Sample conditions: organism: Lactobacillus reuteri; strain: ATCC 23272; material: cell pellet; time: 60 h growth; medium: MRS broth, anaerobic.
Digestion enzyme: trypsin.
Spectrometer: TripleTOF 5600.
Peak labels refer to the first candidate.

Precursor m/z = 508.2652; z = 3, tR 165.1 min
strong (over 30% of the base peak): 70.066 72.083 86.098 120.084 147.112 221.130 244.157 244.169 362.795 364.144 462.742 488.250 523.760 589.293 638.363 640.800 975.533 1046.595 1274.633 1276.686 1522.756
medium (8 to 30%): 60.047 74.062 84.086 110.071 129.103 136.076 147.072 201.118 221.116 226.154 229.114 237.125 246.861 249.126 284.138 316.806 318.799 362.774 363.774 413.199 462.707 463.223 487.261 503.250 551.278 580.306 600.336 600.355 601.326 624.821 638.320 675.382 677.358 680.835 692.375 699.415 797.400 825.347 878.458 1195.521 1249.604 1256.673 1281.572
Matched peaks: y_1+ at 147.112 | y_1++ at 74.062 | y_6+ at 692.375 | y_7+ at 878.458 | y_8+ at 975.533 | y_8++ at 488.250 | y_9++ at 523.760 | y_10++ at 580.306 | y_11+ at 1274.633 | b_2+ at 249.126 | b_3+ at 364.144 | y_1-H2O+ at 129.103 | y_6-NH3+ at 675.382 | y_11-H2O+ at 1256.673 | a_2+ at 221.130 | precursor+ at 1522.756 | imm(P) at 70.066 | imm(V) at 72.083 | imm(L/I) at 86.098 | imm(H) at 110.071 | imm(F) at 120.084
Best hit: TFDIAPWHVATHK - 99%
Calculated monoisotopic mass: 1521.7728 Da; Mass error: +0.6 ppm; Backbone bonds with an ion: 7 of 12; Protein match: Maltose phosphorylase (Lreu_0054, A5VHK6); Residues: 4-16; Protein's organism: Limosilactobacillus reuteri; Precursor neutral mass: 1521.774 Da